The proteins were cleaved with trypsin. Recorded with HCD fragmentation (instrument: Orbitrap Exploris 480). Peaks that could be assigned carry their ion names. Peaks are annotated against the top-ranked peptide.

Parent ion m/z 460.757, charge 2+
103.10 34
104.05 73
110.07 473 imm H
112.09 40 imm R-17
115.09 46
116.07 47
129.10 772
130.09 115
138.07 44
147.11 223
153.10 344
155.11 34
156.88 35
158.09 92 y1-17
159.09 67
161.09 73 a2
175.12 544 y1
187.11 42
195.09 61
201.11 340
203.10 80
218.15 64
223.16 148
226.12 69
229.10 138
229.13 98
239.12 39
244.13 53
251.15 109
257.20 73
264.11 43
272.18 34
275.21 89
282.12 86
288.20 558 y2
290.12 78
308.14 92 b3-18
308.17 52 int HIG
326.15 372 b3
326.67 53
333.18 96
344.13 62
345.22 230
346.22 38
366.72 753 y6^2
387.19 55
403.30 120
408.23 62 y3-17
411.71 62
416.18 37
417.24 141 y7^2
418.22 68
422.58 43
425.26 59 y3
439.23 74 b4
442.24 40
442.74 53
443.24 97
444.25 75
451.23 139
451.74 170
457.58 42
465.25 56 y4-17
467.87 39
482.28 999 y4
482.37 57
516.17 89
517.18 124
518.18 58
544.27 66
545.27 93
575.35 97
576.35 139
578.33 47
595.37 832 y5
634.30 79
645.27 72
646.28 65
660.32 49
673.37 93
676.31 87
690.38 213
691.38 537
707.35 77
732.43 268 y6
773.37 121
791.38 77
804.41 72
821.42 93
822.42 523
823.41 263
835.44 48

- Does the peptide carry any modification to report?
  No, none to report.

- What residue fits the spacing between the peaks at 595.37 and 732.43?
  The observed gap, 137.06, agrees with the residue mass of histidine (H), 137.06.

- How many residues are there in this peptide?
  It contains 8 residues.

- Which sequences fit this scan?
  1. STHIGHLR, firm

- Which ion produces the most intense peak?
  The peak at m/z 482.28 comes from y4, that is, the last 4 residues (GHLR), charge 1+.

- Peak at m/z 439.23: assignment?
  m/z 439.23 is b4: the first 4 residues (STHI), charge 1+.